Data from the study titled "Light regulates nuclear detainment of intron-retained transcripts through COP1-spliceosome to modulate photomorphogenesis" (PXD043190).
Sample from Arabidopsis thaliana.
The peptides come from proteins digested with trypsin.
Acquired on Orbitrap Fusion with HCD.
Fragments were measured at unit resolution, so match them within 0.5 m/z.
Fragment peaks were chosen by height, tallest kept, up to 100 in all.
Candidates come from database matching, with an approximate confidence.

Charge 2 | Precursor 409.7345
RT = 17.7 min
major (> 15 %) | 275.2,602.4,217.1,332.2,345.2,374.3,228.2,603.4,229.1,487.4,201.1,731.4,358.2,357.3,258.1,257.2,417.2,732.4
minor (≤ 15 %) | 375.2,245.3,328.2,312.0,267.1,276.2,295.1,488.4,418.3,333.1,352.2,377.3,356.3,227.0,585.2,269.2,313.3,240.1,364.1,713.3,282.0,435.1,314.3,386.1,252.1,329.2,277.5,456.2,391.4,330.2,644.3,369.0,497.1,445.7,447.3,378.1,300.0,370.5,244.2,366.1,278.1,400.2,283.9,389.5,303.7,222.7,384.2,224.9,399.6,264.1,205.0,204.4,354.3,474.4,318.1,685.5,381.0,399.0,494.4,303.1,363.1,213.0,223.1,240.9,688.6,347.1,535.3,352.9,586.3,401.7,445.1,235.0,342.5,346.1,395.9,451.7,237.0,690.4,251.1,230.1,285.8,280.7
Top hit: SEDIVKK
Assignment confidence: good, 85%
Not ruled out: SEDLVKK [speculative, 15%]
These differ only by I and L, which have the same mass.
Modifications: none | Molecular formula: C35H63N9O13 | Explained intensity: 44% | Cleavages seen: 5 of 6
Identified fragments, assuming the first:
| m/z | ion |
|---|---|
| 217.1 | b2 |
| 257.2 | y2-H2O |
| 275.2 | y2 |
| 332.2 | b3 |
| 356.3 | y3-H2O |
| 357.3 | y3-NH3 or y6-H2O++ |
| 374.3 | y3 |
| 375.2 | y3 13C |
| 417.2 | a4 |
| 487.4 | y4 |
| 488.4 | y4 13C |
| 602.4 | y5 |
| 603.4 | y5 13C |
| 731.4 | y6 |
| 732.4 | y6 13C |